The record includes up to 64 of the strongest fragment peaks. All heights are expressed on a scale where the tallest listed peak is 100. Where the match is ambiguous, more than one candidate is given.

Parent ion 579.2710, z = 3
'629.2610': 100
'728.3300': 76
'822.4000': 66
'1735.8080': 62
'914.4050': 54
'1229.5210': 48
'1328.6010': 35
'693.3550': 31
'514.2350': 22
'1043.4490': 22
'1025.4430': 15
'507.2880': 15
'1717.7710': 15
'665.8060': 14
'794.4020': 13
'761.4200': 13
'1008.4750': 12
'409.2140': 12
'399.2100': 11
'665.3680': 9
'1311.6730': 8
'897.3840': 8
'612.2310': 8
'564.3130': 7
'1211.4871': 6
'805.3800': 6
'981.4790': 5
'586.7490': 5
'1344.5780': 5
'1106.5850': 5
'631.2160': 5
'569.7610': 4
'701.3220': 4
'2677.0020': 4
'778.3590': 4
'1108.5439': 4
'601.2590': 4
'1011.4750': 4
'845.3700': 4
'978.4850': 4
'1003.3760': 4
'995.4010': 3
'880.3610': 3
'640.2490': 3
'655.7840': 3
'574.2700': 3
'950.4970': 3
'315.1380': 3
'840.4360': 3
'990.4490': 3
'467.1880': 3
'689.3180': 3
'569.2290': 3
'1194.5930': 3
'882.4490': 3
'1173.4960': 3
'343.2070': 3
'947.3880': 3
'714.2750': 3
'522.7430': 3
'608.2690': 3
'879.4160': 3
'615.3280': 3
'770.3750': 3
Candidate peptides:
  QPT[-18.0106]VVGEEWVDDHSR	0.60
  QPTVVGE[-18.0106]EWVDDHSR	0.05
Fragment ions (top candidate):
'629.2610': 100 "y(5)+"
'728.3300': 76 "y(6)+"
'822.4000': 66 "b(8)+"
'1735.8080': 62 "p+"
'914.4050': 54 "y(7)+"
'1229.5210': 48 "y(10)+"
'1328.6010': 35 "?"
'693.3550': 31 "b(7)+"
'514.2350': 22 "y(4)+"
'1043.4490': 22 "y(8)+"
'1025.4430': 15 "y(8)-H2O+"
'507.2880': 15 "b(5)+"
'1717.7710': 15 "?"
'665.8060': 14 "?"
'794.4020': 13 "a(8)+"
'761.4200': 13 "?"
'1008.4750': 12 "b(9)+"
'409.2140': 12 "?"
'399.2100': 11 "y(3)+"
'665.3680': 9 "?"
'1311.6730': 8 "?"
'897.3840': 8 "y(7)-NH3+"
'612.2310': 8 "y(5)-NH3+"
'564.3130': 7 "b(6)+"
'1211.4871': 6 "?"
'805.3800': 6 "b(8)-NH3+"
'981.4790': 5 "?"
'586.7490': 5 "y(9)++"
'1344.5780': 5 "?"
'1106.5850': 5 "?"
'631.2160': 5 "?"
'569.7610': 4 "?"
'701.3220': 4 "?"
'2677.0020': 4 "?"
'778.3590': 4 "?"
'1108.5439': 4 "?"
'601.2590': 4 "?"
'1011.4750': 4 "?"
'845.3700': 4 "?"
'978.4850': 4 "?"
'1003.3760': 4 "?"
'995.4010': 3 "?"
'880.3610': 3 "?"
'640.2490': 3 "?"
'655.7840': 3 "y(11)-H2O++"
'574.2700': 3 "?"
'950.4970': 3 "?"
'315.1380': 3 "y(5)++"
'840.4360': 3 "?"
'990.4490': 3 "?"
'467.1880': 3 "internal VDDH"
'689.3180': 3 "?"
'569.2290': 3 "?"
'1194.5930': 3 "?"
'882.4490': 3 "?"
'1173.4960': 3 "?"
'343.2070': 3 "?"
'947.3880': 3 "?"
'714.2750': 3 "?"
'522.7430': 3 "?"
'608.2690': 3 "?"
'879.4160': 3 "?"
'615.3280': 3 "?"
'770.3750': 3 "?"

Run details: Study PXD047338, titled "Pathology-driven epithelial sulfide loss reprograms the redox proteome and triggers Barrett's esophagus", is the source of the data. Organism(s): Homo sapiens. Experimental condition: material: esophageal biopsy. Peptides were generated by digestion with trypsin. The measurements were made on timsTOF Pro 2.